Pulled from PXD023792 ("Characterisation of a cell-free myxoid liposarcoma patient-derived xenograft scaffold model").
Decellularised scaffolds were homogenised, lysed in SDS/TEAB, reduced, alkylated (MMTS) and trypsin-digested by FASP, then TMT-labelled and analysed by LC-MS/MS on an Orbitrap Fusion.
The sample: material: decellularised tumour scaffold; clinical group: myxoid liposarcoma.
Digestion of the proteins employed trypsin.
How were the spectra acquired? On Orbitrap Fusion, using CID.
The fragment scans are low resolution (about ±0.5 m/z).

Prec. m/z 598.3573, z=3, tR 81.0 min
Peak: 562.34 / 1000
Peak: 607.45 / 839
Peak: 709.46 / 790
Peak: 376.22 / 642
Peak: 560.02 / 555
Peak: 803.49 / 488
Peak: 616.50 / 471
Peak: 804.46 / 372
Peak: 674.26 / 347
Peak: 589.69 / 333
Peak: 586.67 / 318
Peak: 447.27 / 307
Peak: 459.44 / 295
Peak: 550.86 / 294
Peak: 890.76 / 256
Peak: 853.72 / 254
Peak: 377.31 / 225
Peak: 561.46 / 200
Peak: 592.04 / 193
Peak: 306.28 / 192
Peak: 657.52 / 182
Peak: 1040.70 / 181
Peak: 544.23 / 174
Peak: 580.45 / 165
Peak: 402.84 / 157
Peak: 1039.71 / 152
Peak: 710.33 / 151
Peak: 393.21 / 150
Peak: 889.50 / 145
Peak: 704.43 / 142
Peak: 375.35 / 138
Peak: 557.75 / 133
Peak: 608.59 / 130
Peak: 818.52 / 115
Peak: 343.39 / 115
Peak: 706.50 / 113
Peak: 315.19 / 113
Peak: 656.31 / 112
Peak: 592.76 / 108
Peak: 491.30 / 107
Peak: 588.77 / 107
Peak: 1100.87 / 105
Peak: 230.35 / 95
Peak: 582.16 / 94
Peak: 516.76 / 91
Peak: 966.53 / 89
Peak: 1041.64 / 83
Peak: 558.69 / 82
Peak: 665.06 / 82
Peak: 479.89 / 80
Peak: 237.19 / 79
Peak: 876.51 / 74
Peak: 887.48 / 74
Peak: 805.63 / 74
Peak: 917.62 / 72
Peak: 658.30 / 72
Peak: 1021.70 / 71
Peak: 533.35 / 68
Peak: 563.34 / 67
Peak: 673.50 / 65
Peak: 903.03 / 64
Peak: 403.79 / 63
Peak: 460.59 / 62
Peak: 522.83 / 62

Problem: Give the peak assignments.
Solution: y1 +K(tmt) (376.22) | y2 +A (447.27) | y3 +D (562.34) | y6 +NSL (876.51) | b3 +(tmt)-NSI (544.23) | b6 +LFL (917.62) | b6++ (459.44) | b7++ +N (516.76) | b8++ +S (560.02) | b9++ +L (616.50) | b10++ +D (674.26) | b11++ +A (709.46) | b8-H2O++ (550.86) | b9-H2O++ (607.45) | b10-H2O++ (665.06) | y1 M+1 (377.31) | y3 M+1 (563.34)

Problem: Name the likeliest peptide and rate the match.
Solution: (tmt)-NSILFLNSLDAK(tmt) (prob. 99%)

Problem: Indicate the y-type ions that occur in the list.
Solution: y1, y2, y3 and y6.